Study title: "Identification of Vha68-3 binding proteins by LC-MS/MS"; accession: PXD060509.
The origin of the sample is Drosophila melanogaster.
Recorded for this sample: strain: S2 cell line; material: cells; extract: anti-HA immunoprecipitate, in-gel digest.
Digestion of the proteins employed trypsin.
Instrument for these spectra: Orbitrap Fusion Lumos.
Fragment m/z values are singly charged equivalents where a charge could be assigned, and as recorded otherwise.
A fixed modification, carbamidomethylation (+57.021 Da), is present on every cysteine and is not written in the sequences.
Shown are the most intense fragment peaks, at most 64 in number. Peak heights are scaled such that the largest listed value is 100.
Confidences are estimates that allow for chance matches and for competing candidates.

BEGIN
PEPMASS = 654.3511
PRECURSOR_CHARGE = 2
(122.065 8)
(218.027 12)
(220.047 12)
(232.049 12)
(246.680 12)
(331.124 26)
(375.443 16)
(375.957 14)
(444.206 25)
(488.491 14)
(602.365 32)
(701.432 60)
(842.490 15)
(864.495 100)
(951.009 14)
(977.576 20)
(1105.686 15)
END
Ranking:
* DTNLYVINLSR (good)
Modified residues: none; Molecular formula: C57H94N16O19; Error: -0.4 ppm; Backbone bonds with an ion: 4 of 10; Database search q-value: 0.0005; Protein: Protein sex-lethal (ssx, O76876); Residues: 178-188; Species: Drosophila melanogaster
Fragment matches:
mz,ion
331.124,b3
444.206,b4
602.365,y5
701.432,y6
864.495,y7
977.576,y8